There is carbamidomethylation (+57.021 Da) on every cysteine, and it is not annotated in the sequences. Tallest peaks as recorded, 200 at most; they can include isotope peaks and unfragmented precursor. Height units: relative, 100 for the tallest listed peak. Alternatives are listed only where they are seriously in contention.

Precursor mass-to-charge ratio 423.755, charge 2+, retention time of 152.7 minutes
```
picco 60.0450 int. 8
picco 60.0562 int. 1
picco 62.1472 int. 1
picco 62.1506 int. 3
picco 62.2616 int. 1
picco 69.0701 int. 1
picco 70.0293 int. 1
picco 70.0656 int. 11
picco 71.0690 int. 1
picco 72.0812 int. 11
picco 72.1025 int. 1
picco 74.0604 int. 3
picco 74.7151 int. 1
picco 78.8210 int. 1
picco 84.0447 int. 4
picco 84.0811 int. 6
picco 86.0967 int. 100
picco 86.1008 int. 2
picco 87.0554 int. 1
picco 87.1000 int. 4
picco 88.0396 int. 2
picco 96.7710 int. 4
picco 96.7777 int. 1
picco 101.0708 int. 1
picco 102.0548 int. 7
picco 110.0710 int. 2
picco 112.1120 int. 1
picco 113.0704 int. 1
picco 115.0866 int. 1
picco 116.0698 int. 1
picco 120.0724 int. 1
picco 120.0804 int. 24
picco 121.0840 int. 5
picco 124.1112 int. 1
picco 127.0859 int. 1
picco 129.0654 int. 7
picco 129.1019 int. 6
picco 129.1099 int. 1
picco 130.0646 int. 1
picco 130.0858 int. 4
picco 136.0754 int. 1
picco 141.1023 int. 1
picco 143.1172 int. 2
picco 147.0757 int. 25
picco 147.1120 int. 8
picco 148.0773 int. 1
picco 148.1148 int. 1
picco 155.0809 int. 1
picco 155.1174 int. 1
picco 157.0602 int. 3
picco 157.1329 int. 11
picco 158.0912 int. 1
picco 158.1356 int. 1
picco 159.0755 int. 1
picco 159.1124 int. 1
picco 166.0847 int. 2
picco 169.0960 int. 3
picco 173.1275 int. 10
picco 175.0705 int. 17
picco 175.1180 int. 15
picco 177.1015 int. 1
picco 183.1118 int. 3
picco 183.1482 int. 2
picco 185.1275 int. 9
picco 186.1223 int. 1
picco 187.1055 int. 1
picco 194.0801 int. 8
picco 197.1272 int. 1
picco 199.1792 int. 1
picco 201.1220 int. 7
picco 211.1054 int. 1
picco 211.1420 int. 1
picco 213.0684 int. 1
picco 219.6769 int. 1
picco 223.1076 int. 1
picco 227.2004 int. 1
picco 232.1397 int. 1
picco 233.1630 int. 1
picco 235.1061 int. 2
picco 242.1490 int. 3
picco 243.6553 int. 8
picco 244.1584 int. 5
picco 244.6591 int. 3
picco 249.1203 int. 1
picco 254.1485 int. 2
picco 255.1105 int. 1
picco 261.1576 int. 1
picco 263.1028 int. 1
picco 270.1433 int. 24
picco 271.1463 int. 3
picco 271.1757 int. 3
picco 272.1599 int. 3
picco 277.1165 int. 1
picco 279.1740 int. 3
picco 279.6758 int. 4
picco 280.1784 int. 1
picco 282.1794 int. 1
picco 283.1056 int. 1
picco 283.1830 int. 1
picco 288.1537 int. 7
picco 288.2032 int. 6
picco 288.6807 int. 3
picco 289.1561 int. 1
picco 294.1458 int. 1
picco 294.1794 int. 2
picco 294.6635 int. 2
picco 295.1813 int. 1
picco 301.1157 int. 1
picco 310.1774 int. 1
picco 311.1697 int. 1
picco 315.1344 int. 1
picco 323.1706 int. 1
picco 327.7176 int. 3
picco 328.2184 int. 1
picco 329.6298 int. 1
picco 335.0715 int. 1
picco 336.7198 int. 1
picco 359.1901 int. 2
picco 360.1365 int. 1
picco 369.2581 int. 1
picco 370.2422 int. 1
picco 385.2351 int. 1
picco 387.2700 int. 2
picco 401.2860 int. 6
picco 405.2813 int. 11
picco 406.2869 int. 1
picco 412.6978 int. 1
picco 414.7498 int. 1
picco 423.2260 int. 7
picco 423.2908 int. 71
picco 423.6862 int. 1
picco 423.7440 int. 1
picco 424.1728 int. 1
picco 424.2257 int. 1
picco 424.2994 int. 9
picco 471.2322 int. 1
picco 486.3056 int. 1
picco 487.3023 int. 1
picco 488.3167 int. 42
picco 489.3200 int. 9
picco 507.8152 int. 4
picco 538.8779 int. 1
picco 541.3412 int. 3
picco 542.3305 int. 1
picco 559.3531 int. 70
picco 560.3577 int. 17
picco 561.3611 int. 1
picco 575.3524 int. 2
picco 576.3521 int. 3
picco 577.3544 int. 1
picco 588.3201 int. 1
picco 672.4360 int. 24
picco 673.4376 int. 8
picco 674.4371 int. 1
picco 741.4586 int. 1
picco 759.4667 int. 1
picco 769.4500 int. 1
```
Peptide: SSLASLLR (secure)
Modifications: none
Calculated mass: 845.4971 Da
Intensity explained: 58%
Bond coverage: 7 of 7
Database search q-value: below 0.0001
Precursor neutral mass: 845.495 Da
Peak assignments: y1 = 175.1180; y2 = 288.2032; y3 = 401.2860; y4 = 488.3167; y5 = 559.3531; y6 = 672.4360; y6(2+) = 336.7198; y7 = 759.4667; b2 = 175.0705; b3 = 288.1537; b4 = 359.1901; y1-NH3 = 158.0912; y2-NH3 = 271.1757; y5-H2O = 541.3412; y5-NH3 = 542.3305; y6-H2O(2+) = 327.7176; y7-H2O = 741.4586; b2-H2O = 157.0602; b3-H2O = 270.1433; a1 = 60.0450; a2 = 147.0757; p-H2O(2+) = 414.7498; internal LA-CO = 157.1329; internal AS = 159.0755; internal SL-CO = 173.1275; internal SL-H2O = 183.1118; internal LA = 185.1275; internal SL = 201.1220; internal SLA-H2O = 254.1485; internal SLA = 272.1599; imm(L/I) = 86.0967; imm(L/I) isotope = 87.1000; a2 isotope = 148.0773; internal LA-CO isotope = 158.1356; b3-H2O isotope = 271.1463; b3 isotope = 289.1561; y6-H2O(2+) isotope = 328.2184; y4 isotope = 489.3200; y5 isotope = 560.3577; y5 2nd isotope = 561.3611; y6 isotope = 673.4376; y6 2nd isotope = 674.4371

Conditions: The digest was prepared with trypsin. The fragmentation method was HCD, and the measurements were made on Q Exactive.